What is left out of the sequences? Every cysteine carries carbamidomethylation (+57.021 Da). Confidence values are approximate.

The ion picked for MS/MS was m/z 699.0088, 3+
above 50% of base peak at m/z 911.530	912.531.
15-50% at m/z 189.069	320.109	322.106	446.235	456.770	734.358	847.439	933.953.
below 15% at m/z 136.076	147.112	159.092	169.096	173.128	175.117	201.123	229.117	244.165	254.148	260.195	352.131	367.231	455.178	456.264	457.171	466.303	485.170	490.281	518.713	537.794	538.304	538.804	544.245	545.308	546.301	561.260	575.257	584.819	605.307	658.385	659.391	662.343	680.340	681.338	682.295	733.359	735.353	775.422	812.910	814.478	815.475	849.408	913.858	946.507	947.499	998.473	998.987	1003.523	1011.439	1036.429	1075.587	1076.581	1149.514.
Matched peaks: 147.112 y1 +K, 260.195 y2 +L, 490.281 y4 +TE, 605.307 y5 +D, 734.358 y6 +E, 847.439 y7 +I, 946.507 y8 +V, 812.910 y14(2+), 933.953 y16(2+) +NQ, 998.473 y17(2+) +E, 229.117 b2 +VE, 1036.429 b9, 1149.514 b10 +L, 201.123 a2
Proposed peptide: VENQENVSNLVIEDTELK, carrying a sodium ion in place of a proton (+21.982 Da) at an undetermined site
Conf.: probable, 90%
Also possible: none in contention
Protein match: Adenylyl cyclase-associated protein 1 (CAP1, Q01518)
Observed mass: 2094.005 Da

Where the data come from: organism=Homo sapiens. Recorded for this sample: material: colon biopsy tissue; clinical group: severe ulcerative colitis; treatment: none (no infliximab history). Cleaved with trypsin. Mass spectrometer Orbitrap Exploris 480, fragmentation HCD.